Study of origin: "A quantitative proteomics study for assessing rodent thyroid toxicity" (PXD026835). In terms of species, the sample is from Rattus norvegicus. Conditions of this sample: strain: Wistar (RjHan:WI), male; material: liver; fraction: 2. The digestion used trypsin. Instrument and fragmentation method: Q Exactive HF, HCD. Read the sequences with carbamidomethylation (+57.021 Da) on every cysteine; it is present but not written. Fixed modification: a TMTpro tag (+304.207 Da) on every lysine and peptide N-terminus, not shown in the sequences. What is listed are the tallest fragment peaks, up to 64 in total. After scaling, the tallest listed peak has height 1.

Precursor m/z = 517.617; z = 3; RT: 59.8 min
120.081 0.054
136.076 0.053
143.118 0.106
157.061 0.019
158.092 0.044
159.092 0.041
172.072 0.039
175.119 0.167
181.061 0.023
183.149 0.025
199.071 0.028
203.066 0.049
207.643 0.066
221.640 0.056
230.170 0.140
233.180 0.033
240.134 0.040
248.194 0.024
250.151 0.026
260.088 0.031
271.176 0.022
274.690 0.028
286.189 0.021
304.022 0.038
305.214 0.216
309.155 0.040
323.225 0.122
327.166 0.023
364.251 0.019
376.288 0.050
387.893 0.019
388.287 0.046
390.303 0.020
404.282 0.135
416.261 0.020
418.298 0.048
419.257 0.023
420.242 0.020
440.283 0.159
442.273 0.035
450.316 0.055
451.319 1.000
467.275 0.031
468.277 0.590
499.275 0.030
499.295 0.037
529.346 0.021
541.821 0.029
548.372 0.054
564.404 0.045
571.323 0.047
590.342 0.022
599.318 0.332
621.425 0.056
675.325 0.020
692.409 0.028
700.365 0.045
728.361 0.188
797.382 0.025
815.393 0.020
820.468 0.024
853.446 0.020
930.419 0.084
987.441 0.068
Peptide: YMESDGIK, probability 0.99
Chemical formula: C56[13C]14H113N11[15N]4O21S; Theoretical neutral mass: 1549.8307 Da; Bonds covered: 7 of 7; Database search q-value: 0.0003; Protein's organism: Rattus norvegicus; Observed mass: 1549.829 Da; Order taken from the database: none
What each peak is:
136.076: Y immonium
203.066: int SD
260.088: int SDG
305.214: tag ion
440.283: a1
451.319: y1
468.277: b1
564.404: y2
571.323: a2
599.318: b2
621.425: y3
700.365: a3
728.361: b3
797.382: b4-H2O
815.393: b4
930.419: b5
987.441: b6